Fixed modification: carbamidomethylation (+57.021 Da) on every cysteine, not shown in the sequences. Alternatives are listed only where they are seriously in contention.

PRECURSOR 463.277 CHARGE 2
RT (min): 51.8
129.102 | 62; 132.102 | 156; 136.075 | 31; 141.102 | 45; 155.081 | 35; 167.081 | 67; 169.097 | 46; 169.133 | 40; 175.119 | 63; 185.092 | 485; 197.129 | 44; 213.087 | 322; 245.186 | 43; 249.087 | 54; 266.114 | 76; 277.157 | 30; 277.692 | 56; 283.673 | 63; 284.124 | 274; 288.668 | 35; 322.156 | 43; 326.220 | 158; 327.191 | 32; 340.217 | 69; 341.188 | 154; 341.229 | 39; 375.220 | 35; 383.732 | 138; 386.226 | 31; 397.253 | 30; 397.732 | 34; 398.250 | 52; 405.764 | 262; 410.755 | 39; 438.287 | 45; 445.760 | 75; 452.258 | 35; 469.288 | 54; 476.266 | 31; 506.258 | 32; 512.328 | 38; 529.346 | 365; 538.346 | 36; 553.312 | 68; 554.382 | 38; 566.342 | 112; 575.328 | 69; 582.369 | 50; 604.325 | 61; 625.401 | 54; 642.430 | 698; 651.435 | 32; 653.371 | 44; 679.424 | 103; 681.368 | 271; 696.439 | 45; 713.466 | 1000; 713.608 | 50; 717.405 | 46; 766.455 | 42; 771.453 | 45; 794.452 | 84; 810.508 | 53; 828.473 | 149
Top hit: DPALRQLL [99%]
Modified residues: none | Matched intensity: 72% | Cleavages seen: 7 of 7 | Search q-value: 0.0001 | Protein match: Progranulin (GRN, P28799) | Organism: Homo sapiens | Measured neutral mass: 924.539 Da
Annotated peaks:
129.102 | 62 "unassigned"; 132.102 | 156 "y1"; 136.075 | 31 "unassigned"; 141.102 | 45 "PA-CO internal"; 155.081 | 35 "unassigned"; 167.081 | 67 "unassigned"; 169.097 | 46 "PA internal"; 169.133 | 40 "unassigned"; 175.119 | 63 "unassigned"; 185.092 | 485 "a2"; 197.129 | 44 "unassigned"; 213.087 | 322 "b2"; 245.186 | 43 "y2"; 249.087 | 54 "unassigned"; 266.114 | 76 "b3-H2O"; 277.157 | 30 "b5²⁺"; 277.692 | 56 "unassigned"; 283.673 | 63 "unassigned"; 284.124 | 274 "b3"; 288.668 | 35 "unassigned"; 322.156 | 43 "unassigned"; 326.220 | 158 "unassigned"; 327.191 | 32 "unassigned"; 340.217 | 69 "unassigned"; 341.188 | 154 "b6²⁺"; 341.229 | 39 "ALR internal"; 375.220 | 35 "unassigned"; 383.732 | 138 "unassigned"; 386.226 | 31 "unassigned"; 397.253 | 30 "y7-NH3²⁺"; 397.732 | 34 "b7²⁺"; 398.250 | 52 "LRQ internal"; 405.764 | 262 "y7²⁺"; 410.755 | 39 "unassigned"; 438.287 | 45 "unassigned"; 445.760 | 75 "unassigned"; 452.258 | 35 "unassigned"; 469.288 | 54 "ALRQ internal"; 476.266 | 31 "unassigned"; 506.258 | 32 "unassigned"; 512.328 | 38 "unassigned"; 529.346 | 365 "y4"; 538.346 | 36 "unassigned"; 553.312 | 68 "b5"; 554.382 | 38 "unassigned"; 566.342 | 112 "PALRQ internal"; 575.328 | 69 "unassigned"; 582.369 | 50 "unassigned"; 604.325 | 61 "unassigned"; 625.401 | 54 "y5-NH3"; 642.430 | 698 "y5"; 651.435 | 32 "unassigned"; 653.371 | 44 "a6"; 679.424 | 103 "PALRQL internal"; 681.368 | 271 "b6"; 696.439 | 45 "y6-NH3"; 713.466 | 1000 "y6"; 713.608 | 50 "unassigned"; 717.405 | 46 "unassigned"; 766.455 | 42 "a7"; 771.453 | 45 "unassigned"; 794.452 | 84 "b7"; 810.508 | 53 "unassigned"; 828.473 | 149 "unassigned"

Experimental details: Organism(s): Homo sapiens. The study asks whether N-terminal cysteine proteins are acetylated by NatA or oxidised by the oxygen-sensing enzyme ADO. Here, FLAG-tagged JunB was immunoprecipitated from ADO knockout HAP1 cells treated with control siRNA or siRNA against NAA10 or NAA20, with two biological replicates each. The JunB N-terminal acetylation status was then determined by LC-MS/MS. The sample: strain: HAP1; material: cells; genotype: ADO knockout, transfected with JUNB-FLAG plasmid; health: chronic myelogenous leukemia derived cell line; treatment: non-targeting control siRNA; dose: 25 nM siRNA; medium: IMDM; extract: JUNB-FLAG immunoprecipitation (Flag-Trap), Arg-C digest. The instrument was Orbitrap Eclipse, and the fragmentation method was HCD.